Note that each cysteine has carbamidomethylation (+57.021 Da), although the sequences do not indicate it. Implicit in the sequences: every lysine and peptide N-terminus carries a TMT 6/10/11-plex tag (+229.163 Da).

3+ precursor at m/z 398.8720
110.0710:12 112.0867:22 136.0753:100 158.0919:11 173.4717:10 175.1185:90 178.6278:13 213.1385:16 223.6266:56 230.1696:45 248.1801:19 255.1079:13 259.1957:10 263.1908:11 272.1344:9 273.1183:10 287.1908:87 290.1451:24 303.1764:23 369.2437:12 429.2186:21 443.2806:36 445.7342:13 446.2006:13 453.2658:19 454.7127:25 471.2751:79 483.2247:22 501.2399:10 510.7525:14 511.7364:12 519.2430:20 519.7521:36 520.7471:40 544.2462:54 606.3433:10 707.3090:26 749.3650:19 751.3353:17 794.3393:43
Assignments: 112.0867 -> R-NH3 immonium, 136.0753 -> Y immonium, 158.0919 -> y1-NH3+, 175.1185 -> y1+, 223.6266 -> y3++, 230.1696 -> tag ion, 259.1957 -> a1+, 272.1344 -> y2-H2O+, 273.1183 -> y2-NH3+, 287.1908 -> b1+, 290.1451 -> y2+, 429.2186 -> y3-NH3+, 443.2806 -> a3+, 446.2006 -> y7-NH3++, 453.2658 -> b3-H2O+, 454.7127 -> y7++, 471.2751 -> b3+, 510.7525 -> b7++, 544.2462 -> y4-NH3+, 707.3090 -> y5-NH3+, 749.3650 -> b5+, 794.3393 -> y6-NH3+
Peptide call: GPSYDRDR - 0.99
Modified residues: only the fixed ones; Formula: C47[13C]4H80N15[15N]O17; Precursor mass error: -4.2 ppm; Explained intensity: 72%; Bonds covered: 5 of 7; From protein: RRM domain-containing protein (CTHT_0062190, G0SE27); Protein's organism: Chaetomium thermophilum

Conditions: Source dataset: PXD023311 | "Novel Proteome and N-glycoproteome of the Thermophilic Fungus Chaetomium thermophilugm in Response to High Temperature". Sample origin: Thermochaetoides thermophila. Sample conditions: strain: CGMCC 3.17990; material: mycelium; medium: CCM medium; time: 3 days growth; temperature: 30, 50 and 55 °C mixed in one TMT set; fraction: 9. Digestion protease: trypsin. Which instrument and fragmentation? Q Exactive Plus and HCD.